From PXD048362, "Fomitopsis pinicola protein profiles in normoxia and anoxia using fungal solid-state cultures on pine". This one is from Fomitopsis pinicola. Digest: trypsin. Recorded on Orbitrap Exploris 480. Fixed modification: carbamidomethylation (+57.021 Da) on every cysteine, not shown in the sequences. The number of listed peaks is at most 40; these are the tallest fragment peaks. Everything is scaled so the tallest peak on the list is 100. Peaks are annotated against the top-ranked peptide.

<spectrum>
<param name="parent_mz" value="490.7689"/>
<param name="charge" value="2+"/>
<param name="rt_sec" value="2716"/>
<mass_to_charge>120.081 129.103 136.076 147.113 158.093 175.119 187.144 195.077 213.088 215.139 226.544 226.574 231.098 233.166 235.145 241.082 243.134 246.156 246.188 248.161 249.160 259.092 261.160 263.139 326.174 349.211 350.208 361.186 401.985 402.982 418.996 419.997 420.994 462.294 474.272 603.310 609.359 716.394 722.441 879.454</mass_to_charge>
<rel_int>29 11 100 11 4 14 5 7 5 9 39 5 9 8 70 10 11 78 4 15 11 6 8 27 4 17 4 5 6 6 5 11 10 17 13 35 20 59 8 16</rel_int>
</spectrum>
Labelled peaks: y1 +K (147.11), y2 +T (248.16), y3 +T (349.21), y4 +L (462.29), y5 +F (609.36), y6 +I (722.44), b2 +EE (259.09), y1-18 (129.10), b2-18 (241.08), a2 (231.10), immonium F (120.08)
Call: EEIFLTTK - high, 98%
PTMs: none
Theoretical neutral mass: 979.5226 Da
Explained intensity: 21%
Backbone bonds with an ion: 6 of 7
Order taken from the database: none